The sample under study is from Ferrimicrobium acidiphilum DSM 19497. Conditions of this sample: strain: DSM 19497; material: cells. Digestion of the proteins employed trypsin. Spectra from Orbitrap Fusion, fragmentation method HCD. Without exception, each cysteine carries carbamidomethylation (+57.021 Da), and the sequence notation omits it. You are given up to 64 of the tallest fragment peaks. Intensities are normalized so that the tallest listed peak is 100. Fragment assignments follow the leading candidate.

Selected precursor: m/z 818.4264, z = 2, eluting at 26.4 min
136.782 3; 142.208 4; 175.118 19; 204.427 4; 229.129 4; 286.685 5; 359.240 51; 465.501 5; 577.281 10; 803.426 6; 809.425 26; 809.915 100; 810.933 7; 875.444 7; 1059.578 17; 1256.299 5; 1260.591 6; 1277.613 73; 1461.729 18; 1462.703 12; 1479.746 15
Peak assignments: 175.12 (y1) | 229.13 (y2-NH3) | 359.24 (y3) | 577.28 (b4) | 809.43 (precursor-H2O^2) | 809.92 (precursor-NH3^2) | 875.44 (b7) | 1059.58 (y10) | 1260.59 (b11-NH3) | 1277.61 (b11) | 1461.73 (b13) | 1462.70 (y13-NH3) | 1479.75 (y13)
Potential peptides:
1. RYQEGIQSSIDLAR (confidence 90%)
Modified residues: none
Cleavages seen: 5 of 13
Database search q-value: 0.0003
Observed mass: 1634.838 Da